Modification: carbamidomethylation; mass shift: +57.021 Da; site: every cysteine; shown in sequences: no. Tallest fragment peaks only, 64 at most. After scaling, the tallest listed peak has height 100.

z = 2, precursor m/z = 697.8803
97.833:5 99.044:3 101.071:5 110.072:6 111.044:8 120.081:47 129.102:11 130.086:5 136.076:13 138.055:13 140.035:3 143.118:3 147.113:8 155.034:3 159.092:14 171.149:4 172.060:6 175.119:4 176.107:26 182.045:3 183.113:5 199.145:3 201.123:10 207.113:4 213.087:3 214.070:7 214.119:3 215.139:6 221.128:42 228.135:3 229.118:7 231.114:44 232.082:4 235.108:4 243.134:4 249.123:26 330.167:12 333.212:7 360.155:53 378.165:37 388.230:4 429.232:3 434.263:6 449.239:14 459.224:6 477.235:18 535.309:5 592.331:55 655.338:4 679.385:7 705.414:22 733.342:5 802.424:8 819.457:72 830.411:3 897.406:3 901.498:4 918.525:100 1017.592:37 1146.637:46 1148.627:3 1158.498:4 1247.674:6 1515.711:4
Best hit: FTEVVNLGTTSVK (0.99)
Molecular formula: C62H103N15O21
Precursor mass error: +0.5 ppm
Backbone bonds with an ion: 11 of 12
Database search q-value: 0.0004
Observed mass: 1393.746 Da
Order not shown by the fragments: S11-V12
Fragment matches:
ion	m/z
y(9)	918.53
y(8)	819.46
y(6)	592.33
b(3)-H2O	360.16
imm. F	120.08
y(11)	1146.64
b(2)-H2O	231.11
a(2)	221.13
y(10)	1017.59
b(3)	378.17
b(2)	249.12
y(7)	705.41
b(4)	477.24
a(4)	449.24
TEV internal	330.17
y(1)-H2O	129.10
EV-CO internal	201.12
y(1)	147.11
y(8)-NH3	802.42
EV internal	229.12
y(3)	333.21
y(4)	434.26
y(12)	1247.67
b(4)-H2O	459.22
y(5)	535.31
y(1)-NH3	130.09
VV-CO internal	171.15
y(9)-NH3	901.50
VN internal	214.12
VV internal	199.15
NL internal	228.14
TEVV internal	429.23

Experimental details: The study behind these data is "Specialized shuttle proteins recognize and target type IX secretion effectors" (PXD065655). The sample was obtained from Flavobacterium johnsoniae. Proteolysis: trypsin. For these measurements the instrument was Q Exactive Plus. Fragment m/z values are singly charged equivalents where a charge could be assigned, and as recorded otherwise.